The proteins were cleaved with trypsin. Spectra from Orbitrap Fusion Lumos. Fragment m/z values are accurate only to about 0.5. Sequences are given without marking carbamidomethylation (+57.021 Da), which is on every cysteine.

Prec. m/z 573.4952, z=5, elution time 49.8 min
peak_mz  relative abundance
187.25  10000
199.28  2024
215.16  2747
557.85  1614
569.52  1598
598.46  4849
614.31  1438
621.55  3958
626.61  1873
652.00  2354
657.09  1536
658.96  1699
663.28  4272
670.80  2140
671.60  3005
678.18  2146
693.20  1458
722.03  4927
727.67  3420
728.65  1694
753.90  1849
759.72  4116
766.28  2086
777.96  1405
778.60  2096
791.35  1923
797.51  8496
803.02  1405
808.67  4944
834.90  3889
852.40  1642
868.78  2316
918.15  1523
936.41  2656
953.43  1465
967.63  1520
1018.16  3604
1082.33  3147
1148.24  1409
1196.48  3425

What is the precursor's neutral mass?
Neutral mass = 5 × (m/z − 1.00728) = 2862.440 Da.

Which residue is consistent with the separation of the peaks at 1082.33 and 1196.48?
Difference 114.15, in line with asparagine (N) (residue mass 114.04).

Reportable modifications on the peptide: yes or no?
Nope.

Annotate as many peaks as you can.
y7+ 852.40, y8+ 953.43, y9+ 1082.33, y10+ 1196.48, y14++ 797.51, y20++ 1148.24, y21+++ 808.67, b2+ 215.16, b5+ 569.52, b14++ 777.96, b15++ 834.90, b18+++ 671.60, b23+++ 868.78, a2+ 187.25

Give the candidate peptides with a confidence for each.
- TLLIKTVETRDGQVINETSHHDDLE (99%)

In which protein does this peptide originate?
Vimentin (VIM, A0A6J0UNM8), residues 439 to 463.

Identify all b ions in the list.
b2, b5, b14, b15, b18 and b23.

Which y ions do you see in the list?
y7, y8, y9, y10, y14, y20 and y21.